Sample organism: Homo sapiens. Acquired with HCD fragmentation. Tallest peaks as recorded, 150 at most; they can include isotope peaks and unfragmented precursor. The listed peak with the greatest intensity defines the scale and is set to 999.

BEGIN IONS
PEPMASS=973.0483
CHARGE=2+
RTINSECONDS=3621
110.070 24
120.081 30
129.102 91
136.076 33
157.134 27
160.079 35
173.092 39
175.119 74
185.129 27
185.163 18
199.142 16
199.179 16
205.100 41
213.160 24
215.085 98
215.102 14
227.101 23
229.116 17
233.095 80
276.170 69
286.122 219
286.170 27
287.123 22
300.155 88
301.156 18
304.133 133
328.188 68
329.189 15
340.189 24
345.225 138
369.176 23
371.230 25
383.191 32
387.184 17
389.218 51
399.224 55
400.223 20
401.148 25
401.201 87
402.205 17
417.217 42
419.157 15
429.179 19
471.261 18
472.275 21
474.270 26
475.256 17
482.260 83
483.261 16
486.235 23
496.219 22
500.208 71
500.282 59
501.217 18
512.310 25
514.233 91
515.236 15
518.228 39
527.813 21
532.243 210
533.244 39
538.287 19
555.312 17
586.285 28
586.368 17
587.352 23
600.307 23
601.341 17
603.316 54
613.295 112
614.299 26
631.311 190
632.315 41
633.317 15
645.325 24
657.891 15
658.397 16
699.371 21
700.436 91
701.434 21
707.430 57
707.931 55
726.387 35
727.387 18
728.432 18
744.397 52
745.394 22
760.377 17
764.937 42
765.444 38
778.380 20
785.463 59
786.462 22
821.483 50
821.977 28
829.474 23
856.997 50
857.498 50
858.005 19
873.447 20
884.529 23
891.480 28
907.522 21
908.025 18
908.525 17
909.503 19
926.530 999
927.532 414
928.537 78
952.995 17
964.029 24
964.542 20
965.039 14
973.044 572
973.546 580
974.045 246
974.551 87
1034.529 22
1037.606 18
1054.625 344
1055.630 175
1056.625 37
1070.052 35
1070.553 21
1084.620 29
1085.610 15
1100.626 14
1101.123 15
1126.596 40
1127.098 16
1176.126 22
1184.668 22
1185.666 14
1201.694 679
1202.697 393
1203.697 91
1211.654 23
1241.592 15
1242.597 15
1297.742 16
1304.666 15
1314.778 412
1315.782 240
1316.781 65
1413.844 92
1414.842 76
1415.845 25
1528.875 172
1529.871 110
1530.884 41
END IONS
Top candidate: MTALDVIFKPELLEGIR (prob. 99%)
Modifications: none
Error: +3.4 ppm
Bonds covered: 15 of 16
Protein: Xaa-Arg dipeptidase (PM20D2, Q8IYS1)
Residues: 403-419
Assigned peaks: 120.08 immonium F, 157.13 internal AL-CO, 173.09 internal TA, 175.12 y1, 185.13 internal AL, 185.16 internal VI-CO, 205.10 a2, 213.16 internal VI, 215.09 b2-H2O, 215.10 internal DV, 227.10 internal PE, 229.12 internal LD, 233.10 b2, 276.17 internal FK, 286.12 b3-H2O, 287.12 b3-H2O M+1, 300.16 internal ALD, 301.16 internal ALD M+1, 304.13 b3, 328.19 internal LDV, 329.19 internal LDV M+1, 340.19 internal PEL, 345.23 y3, 399.22 internal ALDV, 400.22 internal ALDV M+1, 401.20 internal TALD, 402.21 internal TALD M+1, 417.22 b4, 474.27 y4, 475.26 internal DVIF, 514.23 b5-H2O, 515.24 b5-H2O M+1, 527.81 y9++, 532.24 b5, 533.24 b5 M+1, 587.35 y5, 603.32 a6, 631.31 b6, 632.32 b6 M+1, 633.32 b6 M+2, 657.89 y11++, 658.40 y11++ M+1, 700.44 y6, 701.43 y6 M+1, 707.43 y12++, 707.93 y12++ M+1, 726.39 b7-H2O, 727.39 b7-H2O M+1, 744.40 b7, 745.39 b7 M+1, 764.94 y13++, 765.44 y13++ M+1, 821.48 y14++, 821.98 y14++ M+1, 829.47 y7, 857.00 y15++, 857.50 y15++ M+1, 858.01 y15++ M+2, 873.45 b8-H2O, 907.52 y16++, 908.03 y16++ M+1, 908.53 y16++ M+2, 909.50 y8-NH3, 926.53 y8, 927.53 y8 M+1, 928.54 y8 M+2, 973.04 parent++, 973.55 parent++ M+1, 974.05 parent++ M+2, 974.55 parent++ M+3, 1037.61 y9-NH3, 1054.63 y9, 1055.63 y9 M+1, 1056.63 y9 M+2, 1184.67 y10-NH3, 1185.67 y10-NH3 M+1, 1201.69 y10, 1202.70 y10 M+1, 1203.70 y10 M+2, 1297.74 y11-NH3, 1314.78 y11, 1315.78 y11 M+1, 1316.78 y11 M+2, 1413.84 y12, 1414.84 y12 M+1, 1415.85 y12 M+2, 1528.88 y13, 1529.87 y13 M+1, 1530.88 y13 M+2